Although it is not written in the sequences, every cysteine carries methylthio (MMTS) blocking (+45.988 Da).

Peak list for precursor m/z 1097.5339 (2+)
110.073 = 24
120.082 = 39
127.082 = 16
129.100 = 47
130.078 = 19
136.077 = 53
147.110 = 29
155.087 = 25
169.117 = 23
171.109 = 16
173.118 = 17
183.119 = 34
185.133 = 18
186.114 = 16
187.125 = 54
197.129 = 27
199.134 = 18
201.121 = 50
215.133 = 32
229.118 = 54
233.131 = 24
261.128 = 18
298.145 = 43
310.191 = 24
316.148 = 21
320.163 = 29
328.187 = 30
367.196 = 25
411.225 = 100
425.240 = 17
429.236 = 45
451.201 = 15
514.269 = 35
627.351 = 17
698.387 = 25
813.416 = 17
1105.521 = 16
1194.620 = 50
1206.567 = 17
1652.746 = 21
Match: LDVTIGPYETYEDALFGYK - very high
Mods: none
Chemical formula: C103H148N20O33
Theoretical neutral mass: 2193.0518 Da
Share of listed intensity explained: 49%
Backbone bonds with an ion: 12 of 18
Measured neutral mass: 2193.053 Da
Fragment matches:
411.225	b4-H2O
229.118	b2
136.077	Imm-Y
201.121	a2
429.236	b4
120.082	Imm-F
514.269	y4
328.187	b3
147.110	y1
367.196	y3
698.387	y6
316.148	int. DVT
1652.746	y14
627.351	y5
1206.567	y10
813.416	y7
1105.521	y9

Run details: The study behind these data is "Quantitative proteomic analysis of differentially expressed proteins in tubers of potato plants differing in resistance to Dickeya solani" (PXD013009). Source organism: Solanum tuberosum. Conditions of this sample: material: tuber tissue. Cleaved with trypsin. Acquisition was done on Q Exactive.